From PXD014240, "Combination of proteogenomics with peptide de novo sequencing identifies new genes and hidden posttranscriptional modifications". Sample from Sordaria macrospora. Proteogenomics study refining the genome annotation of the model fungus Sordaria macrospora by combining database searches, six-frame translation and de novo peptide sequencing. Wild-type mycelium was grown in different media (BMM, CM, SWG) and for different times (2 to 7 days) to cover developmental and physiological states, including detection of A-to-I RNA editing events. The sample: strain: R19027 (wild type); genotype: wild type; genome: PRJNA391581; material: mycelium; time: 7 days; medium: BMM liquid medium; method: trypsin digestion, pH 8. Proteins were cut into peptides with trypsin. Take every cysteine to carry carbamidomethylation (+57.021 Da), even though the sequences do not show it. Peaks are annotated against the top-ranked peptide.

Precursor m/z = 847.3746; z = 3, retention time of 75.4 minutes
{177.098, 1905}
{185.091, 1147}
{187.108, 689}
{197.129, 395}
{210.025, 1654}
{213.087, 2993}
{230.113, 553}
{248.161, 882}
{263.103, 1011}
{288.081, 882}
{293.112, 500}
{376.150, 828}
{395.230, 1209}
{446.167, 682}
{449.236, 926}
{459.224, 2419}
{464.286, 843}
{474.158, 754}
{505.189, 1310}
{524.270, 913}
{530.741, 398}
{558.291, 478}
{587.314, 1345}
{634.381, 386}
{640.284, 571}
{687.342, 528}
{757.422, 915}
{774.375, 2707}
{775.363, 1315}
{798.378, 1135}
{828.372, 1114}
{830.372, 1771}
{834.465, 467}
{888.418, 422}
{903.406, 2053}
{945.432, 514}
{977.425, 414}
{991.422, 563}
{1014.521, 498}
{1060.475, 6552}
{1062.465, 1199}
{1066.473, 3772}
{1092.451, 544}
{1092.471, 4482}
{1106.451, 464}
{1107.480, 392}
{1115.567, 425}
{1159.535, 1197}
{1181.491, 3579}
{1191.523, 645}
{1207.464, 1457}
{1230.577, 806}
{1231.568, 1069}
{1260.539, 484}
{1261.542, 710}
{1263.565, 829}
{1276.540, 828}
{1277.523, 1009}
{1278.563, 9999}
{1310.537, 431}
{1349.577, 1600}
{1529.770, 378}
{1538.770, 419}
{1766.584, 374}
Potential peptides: unknown